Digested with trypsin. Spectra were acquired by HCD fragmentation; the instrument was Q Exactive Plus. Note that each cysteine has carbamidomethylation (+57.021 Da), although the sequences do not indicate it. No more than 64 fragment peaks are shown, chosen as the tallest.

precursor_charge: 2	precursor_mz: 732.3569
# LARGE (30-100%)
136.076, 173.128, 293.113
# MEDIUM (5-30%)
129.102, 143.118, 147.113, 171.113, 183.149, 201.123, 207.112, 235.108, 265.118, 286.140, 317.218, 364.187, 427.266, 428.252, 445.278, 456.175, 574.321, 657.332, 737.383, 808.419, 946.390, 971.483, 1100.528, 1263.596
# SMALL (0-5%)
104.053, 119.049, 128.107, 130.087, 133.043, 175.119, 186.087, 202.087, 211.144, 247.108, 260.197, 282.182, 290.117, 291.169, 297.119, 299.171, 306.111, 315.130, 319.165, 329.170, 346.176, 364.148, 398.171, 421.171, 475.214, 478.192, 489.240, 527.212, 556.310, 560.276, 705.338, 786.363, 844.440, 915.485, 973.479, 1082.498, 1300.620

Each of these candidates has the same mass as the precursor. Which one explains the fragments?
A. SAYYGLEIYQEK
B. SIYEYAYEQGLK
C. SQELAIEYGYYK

B. Count the b and y ions that match: 1 for A, 12 for B and 1 for C.

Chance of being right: 99%
Peak identities:
136.076	immonium Y
173.128	a2
293.113	internal YE
265.118	internal YE-CO
201.123	b2
971.483	y8
808.419	y7
737.383	y6
445.278	y4
317.218	y3
129.102	y1-H2O
1100.528	y9
428.252	y4-NH3
574.321	y5
147.113	y1
1263.596	y10
143.118	internal GL-CO
456.175	internal YEY
171.113	internal GL
235.108	internal YA
207.112	internal YA-CO
427.266	y4-H2O
364.187	b3
527.212	internal YEYA
130.087	y1-NH3
421.171	internal YEQ
556.310	y5-H2O
364.148	internal EYA
346.176	b3-H2O
260.197	y2
297.119	internal EQG-H2O
299.171	internal QGL
186.087	internal QG
478.192	internal YEQG
398.171	internal YAY
315.130	internal EQG
475.214	b4-H2O